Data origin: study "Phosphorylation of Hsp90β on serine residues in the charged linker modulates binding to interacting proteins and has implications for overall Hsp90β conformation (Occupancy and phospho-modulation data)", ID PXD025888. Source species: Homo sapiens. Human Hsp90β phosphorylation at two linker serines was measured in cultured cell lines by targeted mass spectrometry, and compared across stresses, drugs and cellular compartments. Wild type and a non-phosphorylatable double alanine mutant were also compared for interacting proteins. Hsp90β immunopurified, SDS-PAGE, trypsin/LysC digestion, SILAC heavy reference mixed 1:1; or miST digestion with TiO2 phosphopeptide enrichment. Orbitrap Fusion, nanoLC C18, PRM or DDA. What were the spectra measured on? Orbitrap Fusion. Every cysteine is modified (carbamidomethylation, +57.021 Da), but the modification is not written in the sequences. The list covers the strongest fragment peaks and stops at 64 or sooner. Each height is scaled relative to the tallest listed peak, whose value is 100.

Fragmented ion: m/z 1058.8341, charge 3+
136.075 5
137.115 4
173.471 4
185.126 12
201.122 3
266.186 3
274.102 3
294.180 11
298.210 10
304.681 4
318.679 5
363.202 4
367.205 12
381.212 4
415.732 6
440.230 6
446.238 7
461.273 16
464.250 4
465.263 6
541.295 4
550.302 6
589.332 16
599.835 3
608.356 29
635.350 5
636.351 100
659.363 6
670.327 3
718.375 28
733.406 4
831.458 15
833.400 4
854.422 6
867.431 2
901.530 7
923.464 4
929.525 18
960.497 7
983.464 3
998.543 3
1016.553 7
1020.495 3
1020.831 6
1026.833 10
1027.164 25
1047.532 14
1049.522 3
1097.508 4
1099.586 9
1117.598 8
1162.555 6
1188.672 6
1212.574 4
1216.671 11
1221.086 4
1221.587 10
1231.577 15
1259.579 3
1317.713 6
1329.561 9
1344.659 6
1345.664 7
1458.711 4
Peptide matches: {"R(+10)ICPVPPVSTVTGDENIS(ph)DSEIEQYLR(+10)": 0.99}
Theoretical neutral mass: 3173.4855 Da | Share of listed intensity explained: 80% | Backbone bonds with an ion: 19 of 26 | Source protein: Transcription factor IIIB 50 kDa subunit (BRF2, Q9HAW0) | Protein positions: 368-394 | Observed mass: 3173.480 Da | Order not fixed by the main ion series: R1-C3, P4-V5, G13-I17
Identified fragments:
Imm-Y 136.075
y1 185.126
internal TV 201.122
internal TGD 274.102
internal PVP 294.180
y2 298.210
b5^2 318.679
b6^2 367.205
internal PPVS 381.212
b7^2 415.732
b3 440.230
y3 461.273
b8^2 465.263
b10-H2O^2 550.302
y4 589.332
b11-H2O^2 599.835
a5 608.356
b5 636.351
b12^2 659.363
y5 718.375
b6 733.406
y6 831.458
a8 901.530
b17^2 923.464
b8 929.525
y7 960.497
b9-H2O 998.543
b9 1016.553
y8 1047.532
b10-H2O 1099.586
b10 1117.598
y9 1162.555
a11 1188.672
b11 1216.671
y22-H3PO4^2 1221.086
y22-H3PO4^2 M+1 1221.587
y10-H3PO4 1231.577
b12 1317.713
y10 1329.561
y11-H3PO4 1344.659
y11-H3PO4 M+1 1345.664
y12-H3PO4 1458.711